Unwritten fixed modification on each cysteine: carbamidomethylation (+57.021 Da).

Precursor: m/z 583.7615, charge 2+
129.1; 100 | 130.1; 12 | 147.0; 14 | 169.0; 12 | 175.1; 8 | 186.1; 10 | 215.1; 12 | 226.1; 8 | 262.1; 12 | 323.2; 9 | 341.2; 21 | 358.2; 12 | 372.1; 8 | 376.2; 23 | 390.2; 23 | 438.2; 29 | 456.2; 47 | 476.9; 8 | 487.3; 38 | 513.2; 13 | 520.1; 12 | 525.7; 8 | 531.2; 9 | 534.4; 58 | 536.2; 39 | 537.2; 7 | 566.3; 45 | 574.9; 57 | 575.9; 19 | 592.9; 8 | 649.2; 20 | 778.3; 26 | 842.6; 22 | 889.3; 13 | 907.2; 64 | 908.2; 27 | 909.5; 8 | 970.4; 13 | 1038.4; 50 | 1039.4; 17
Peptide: KMEEICGGDK
P(correct): 0.99
PTMs: only the fixed ones
Molecular formula: C46H79N13O18S2
Cleavages seen: 8 of 9
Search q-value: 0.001
From protein: Atlastin-1 (ATL1, Q8WXF7)
Protein positions: 370-379
Organism: Homo sapiens
Residues whose order the peaks leave open: none
Peaks accounted for: 129.1 [y1-H2O]; 147.0 [y1]; 262.1 [y2]; 358.2 [y4-H2O]; 372.1 [b3-NH3]; 376.2 [y4]; 536.2 [y5]; 537.2 [y5 isotope]; 574.9 [prec-H2O++]; 649.2 [y6]; 778.3 [y7]; 889.3 [y8-H2O]; 907.2 [y8]; 908.2 [y8 isotope]; 1038.4 [y9]; 1039.4 [y9 isotope]

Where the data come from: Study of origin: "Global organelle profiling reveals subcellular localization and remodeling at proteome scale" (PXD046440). The study covers Homo sapiens and Human coronavirus OC43. Cleaved with trypsin. Instrument used: Orbitrap Fusion Lumos. Fragmentation used: HCD. MS2 resolution: low (0.5 m/z tolerance).